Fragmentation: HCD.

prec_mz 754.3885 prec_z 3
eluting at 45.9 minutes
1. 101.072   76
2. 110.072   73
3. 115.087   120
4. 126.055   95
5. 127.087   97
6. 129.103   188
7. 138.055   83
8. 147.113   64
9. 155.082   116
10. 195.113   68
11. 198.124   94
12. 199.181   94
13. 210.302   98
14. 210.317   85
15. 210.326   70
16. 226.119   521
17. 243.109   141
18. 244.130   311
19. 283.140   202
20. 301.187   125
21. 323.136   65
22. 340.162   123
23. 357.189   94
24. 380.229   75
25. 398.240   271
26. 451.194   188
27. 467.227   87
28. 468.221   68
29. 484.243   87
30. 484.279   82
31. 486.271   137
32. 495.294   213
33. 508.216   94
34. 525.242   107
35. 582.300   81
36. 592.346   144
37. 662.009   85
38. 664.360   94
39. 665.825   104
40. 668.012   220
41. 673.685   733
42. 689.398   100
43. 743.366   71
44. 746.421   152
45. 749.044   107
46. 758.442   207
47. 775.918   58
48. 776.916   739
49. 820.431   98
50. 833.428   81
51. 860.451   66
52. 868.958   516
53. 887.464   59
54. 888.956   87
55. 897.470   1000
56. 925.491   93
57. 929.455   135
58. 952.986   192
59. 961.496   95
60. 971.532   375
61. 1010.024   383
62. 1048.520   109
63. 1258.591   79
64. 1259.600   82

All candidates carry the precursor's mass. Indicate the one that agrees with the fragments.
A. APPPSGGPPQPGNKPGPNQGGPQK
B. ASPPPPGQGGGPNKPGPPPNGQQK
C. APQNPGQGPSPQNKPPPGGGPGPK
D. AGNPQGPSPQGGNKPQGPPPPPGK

D
b and y ions matched to peaks: 2 for A, 1 for B, 5 for C and 20 for D.

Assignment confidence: 99%
Fragment annotation: y1 147.113 | y3 301.187 | y4 398.240 | y5 495.294 | y6 592.346 | y7 689.398 | y8 746.421 | y10 971.532 | y10++ 486.271 | y14++ 664.360 | y16++ 776.916 | y17++ 820.431 | y18++ 868.958 | y19++ 897.470 | y20++ 961.496 | y21++ 1010.024 | y21+++ 673.685 | b3 243.109 | b4 340.162 | b5 468.221 | b6 525.242 | y1-H2O 129.103 | y4-H2O 380.229 | y18-NH3++ 860.451 | y19-NH3++ 888.956 | y20-NH3++ 952.986 | b4-NH3 323.136 | b5-NH3 451.194 | b6-NH3 508.216 | a2 101.072 | int GP-CO 127.087 | int GP 155.082 | int PP 195.113 | int PQ-CO 198.124 | int PQ 226.119 | int PQG 283.140 | int GGNK 357.189 | int PQGPS 467.227 | int PQGGNK 582.300